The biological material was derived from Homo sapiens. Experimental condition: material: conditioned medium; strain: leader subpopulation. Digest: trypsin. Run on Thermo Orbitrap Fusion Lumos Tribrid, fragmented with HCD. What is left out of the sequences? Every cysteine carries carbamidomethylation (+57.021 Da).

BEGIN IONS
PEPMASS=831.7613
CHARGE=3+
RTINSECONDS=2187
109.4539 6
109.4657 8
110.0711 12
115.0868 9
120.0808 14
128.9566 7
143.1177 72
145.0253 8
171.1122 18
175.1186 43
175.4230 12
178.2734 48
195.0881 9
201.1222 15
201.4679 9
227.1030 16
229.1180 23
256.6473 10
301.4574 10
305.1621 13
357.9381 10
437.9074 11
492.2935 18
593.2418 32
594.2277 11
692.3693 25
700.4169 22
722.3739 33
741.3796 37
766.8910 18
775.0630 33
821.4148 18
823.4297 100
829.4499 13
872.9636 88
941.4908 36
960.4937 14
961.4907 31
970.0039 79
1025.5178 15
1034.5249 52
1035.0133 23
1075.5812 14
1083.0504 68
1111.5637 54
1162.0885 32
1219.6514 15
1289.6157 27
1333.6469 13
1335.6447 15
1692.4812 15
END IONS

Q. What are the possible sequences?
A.
- GITGPEGHVLSRPEELEAEAVFR [0.99]

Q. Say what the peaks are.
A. 823.4297 y14 2+ | 872.9636 y15 2+ | 970.0039 y17 2+ | 143.1177 a2 | 1083.0504 y19 2+ | 1111.5637 y20 2+ | 1034.5249 y18 2+ | 175.1186 y1 | 741.3796 y20 3+ | 941.4908 y16 2+ | 775.0630 y21 3+ | 1162.0885 y21 2+ | 961.4907 y17-NH3 2+ | 692.3693 y6 | 766.8910 y13 2+ | 171.1122 b2 | 821.4148 y7 | 492.2935 y4 | 227.1030 internal PE | 1025.5178 y18-H2O 2+ | 201.1222 internal LS | 120.0808 imm. F | 305.1621 y2-NH3 | 110.0711 imm. H | 195.0881 internal GH